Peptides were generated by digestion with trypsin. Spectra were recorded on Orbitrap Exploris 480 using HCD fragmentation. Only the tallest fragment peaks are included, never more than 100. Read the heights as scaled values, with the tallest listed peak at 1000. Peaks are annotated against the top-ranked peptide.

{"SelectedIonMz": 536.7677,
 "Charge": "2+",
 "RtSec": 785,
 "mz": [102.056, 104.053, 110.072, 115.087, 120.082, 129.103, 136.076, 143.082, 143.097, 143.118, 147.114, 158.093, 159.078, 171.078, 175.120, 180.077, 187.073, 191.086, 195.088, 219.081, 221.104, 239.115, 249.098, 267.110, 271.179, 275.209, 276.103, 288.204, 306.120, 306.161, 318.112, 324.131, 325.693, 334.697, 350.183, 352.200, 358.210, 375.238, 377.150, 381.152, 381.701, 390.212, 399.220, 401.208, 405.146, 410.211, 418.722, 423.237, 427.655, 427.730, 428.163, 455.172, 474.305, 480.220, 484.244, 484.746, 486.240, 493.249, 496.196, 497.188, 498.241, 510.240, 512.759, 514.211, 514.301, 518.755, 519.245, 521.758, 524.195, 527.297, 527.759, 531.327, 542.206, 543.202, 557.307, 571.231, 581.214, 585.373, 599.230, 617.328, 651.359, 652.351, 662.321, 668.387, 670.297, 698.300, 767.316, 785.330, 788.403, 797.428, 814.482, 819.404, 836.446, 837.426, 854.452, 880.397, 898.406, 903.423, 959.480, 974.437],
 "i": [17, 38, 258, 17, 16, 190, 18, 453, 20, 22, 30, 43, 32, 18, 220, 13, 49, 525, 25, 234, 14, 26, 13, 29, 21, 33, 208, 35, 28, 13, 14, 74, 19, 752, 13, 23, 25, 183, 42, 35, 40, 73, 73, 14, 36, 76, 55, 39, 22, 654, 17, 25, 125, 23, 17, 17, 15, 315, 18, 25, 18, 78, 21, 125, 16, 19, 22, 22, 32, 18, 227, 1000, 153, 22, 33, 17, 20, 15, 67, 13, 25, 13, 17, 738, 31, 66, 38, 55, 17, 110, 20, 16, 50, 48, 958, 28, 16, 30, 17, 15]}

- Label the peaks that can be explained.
  y1 175.120, y2 288.204, y3 375.238, y4 474.305, y5 531.327, y6 668.387, y6^2+ 334.697, y7 797.428, y7^2+ 399.220, y8 854.452, y8^2+ 427.730, y9^2+ 493.249, b2 219.081, b3 276.103, b4 405.146, b5 542.206, b6 599.230, b7 698.300, b8 785.330, b9 898.406, y1-NH3 158.093, y2-NH3 271.179, y3-NH3 358.210, y5-NH3 514.301, y6-NH3 651.359, y6-H2O^2+ 325.693, y7-H2O^2+ 390.212, y8-H2O 836.446, y8-NH3 837.426, y8-H2O^2+ 418.722, y9-H2O^2+ 484.244, b5-H2O 524.195, b6-H2O 581.214, b8-H2O 767.316, b9-H2O 880.397, a2 191.086, a4 377.150, a5 514.211, a6 571.231, a7 670.297, precursor-H2O^2+ 527.759, int(GE-CO) 159.078, int(GE) 187.073, int(HG) 195.088, int(EH-CO) 239.115, int(EH-H2O) 249.098, int(EH) 267.110, int(GEH-H2O) 306.120, int(MGE) 318.112, int(GEH) 324.131, int(GEHG) 381.152, int(MGEH) 455.172, E immonium 102.056, M immonium 104.053, H immonium 110.072, y9-H2O^2+ 13C 484.746

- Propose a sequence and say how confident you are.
    SMGEHGVSIR (99%)